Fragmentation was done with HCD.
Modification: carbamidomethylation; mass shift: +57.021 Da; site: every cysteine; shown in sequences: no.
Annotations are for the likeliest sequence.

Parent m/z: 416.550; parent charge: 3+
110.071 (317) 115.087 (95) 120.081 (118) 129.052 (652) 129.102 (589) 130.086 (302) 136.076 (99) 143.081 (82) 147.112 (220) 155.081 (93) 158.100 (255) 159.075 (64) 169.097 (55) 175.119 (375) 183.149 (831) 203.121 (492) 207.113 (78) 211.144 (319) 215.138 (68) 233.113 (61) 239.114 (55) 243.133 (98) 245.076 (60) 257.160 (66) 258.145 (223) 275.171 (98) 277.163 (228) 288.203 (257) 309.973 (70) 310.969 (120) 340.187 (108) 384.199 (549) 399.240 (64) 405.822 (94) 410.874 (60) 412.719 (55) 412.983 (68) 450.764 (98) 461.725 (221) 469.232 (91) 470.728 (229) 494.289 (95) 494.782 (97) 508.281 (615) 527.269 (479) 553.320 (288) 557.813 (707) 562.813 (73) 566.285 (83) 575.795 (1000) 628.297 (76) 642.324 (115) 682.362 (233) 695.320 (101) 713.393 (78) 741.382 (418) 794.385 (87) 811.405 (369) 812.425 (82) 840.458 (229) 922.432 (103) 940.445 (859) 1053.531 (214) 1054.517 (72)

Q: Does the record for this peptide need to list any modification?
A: Nope.

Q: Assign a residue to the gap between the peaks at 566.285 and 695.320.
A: The two peaks differ by 129.035; this matches glutamate (E), residue mass 129.043.

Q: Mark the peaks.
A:
110.071 → H immonium
175.119 → y1
277.163 → y4^2
288.203 → y2
340.187 → int PIE
384.199 → y9^3
410.874 → precursor-NH3^3
461.725 → y7-H2O^2
469.232 → int PIEE
470.728 → y7^2
527.269 → y8^2
553.320 → y4
566.285 → b5
575.795 → y9^2
682.362 → y5
695.320 → b6
794.385 → y6-NH3
811.405 → y6
922.432 → y7-H2O
940.445 → y7
1053.531 → y8

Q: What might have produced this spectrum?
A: PPIEEEHQLR
Certainty: very strong, 99%